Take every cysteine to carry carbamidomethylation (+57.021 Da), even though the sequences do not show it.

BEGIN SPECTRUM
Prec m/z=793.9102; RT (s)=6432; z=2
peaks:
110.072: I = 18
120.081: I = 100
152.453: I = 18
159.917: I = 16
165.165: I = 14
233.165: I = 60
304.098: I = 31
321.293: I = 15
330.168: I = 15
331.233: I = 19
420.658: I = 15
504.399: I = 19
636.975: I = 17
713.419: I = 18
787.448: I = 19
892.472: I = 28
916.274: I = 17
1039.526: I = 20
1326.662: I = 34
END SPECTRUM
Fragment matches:
120.081 Imm-F
233.165 a2
1326.662 y11
892.472 y7
1039.526 y8
331.233 y2
330.168 internal LDT
Peptide call: FLDTAFDLDAFK[Propionyl]K [30%]; FLDTAFDLDAFKK[Propionyl] [5%]; none of these [65%]
Too few site-determining ions to place the modification firmly.
Neutral mass: 1585.806 Da

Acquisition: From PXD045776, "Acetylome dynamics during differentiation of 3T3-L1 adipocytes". The analysed material came from Mus musculus. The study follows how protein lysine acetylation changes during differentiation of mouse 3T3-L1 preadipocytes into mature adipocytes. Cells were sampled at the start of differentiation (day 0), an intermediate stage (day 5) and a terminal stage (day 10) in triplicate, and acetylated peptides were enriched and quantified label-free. Sample conditions: strain: 3T3-L1; material: differentiating adipocyte cells; extract: acetyl-lysine peptide immunoaffinity enrichment. The digestion used trypsin. The instrument in this experiment was Q Exactive HF.